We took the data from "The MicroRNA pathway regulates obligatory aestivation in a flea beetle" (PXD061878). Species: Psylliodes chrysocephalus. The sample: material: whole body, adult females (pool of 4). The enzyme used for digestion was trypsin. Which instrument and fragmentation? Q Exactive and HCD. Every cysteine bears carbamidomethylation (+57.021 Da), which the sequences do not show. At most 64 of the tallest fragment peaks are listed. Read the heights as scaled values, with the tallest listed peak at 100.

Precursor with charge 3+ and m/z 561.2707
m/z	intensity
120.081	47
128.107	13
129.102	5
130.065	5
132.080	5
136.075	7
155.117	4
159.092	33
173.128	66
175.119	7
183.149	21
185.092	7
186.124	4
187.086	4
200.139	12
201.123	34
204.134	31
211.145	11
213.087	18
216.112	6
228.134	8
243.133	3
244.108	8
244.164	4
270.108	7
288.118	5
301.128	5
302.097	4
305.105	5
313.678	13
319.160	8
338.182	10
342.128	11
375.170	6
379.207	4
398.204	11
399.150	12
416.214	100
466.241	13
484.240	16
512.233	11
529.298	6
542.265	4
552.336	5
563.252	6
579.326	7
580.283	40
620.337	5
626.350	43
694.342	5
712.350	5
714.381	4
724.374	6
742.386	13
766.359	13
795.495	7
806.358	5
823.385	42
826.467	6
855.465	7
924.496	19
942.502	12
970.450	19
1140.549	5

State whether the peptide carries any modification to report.
Nope.

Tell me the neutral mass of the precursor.
The m/z less the proton mass (1.00728), all multiplied by 3, is 1680.790 Da.

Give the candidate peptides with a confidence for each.
1) VTPDEGLFGWNQYR (0.99)

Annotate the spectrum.
173.13 (a2); 120.08 (imm F); 823.39 (y6); 580.28 (y4); 201.12 (b2); 159.09 (imm W); 970.45 (y7); 213.09 (internal PD); 766.36 (y5); 466.24 (y3); 399.15 (internal PDEG); 512.23 (internal PDEGL); 342.13 (internal PDE); 338.18 (y2); 244.11 (internal GW); 136.08 (imm Y); 175.12 (y1); 185.09 (internal PD-CO); 216.11 (internal GW-CO); 375.17 (y5-NH3^2+); 563.25 (y4-NH3); 301.13 (internal WN); 1140.55 (y9); 712.35 (b7); 806.36 (y6-NH3); 694.34 (b7-H2O); 542.27 (y8^2+); 302.10 (internal DEG)
Apparently also in the isolation window: SLIQHYLSLPIPDGK/3 at m/z 560.98, with 204.13 (y2); 319.16 (y3); 416.21 (y4); 529.30 (y5); 579.33 (b5); 626.35 (y6); 742.39 (b6); 826.47 (y8); 855.47 (b7); 942.50 (b8)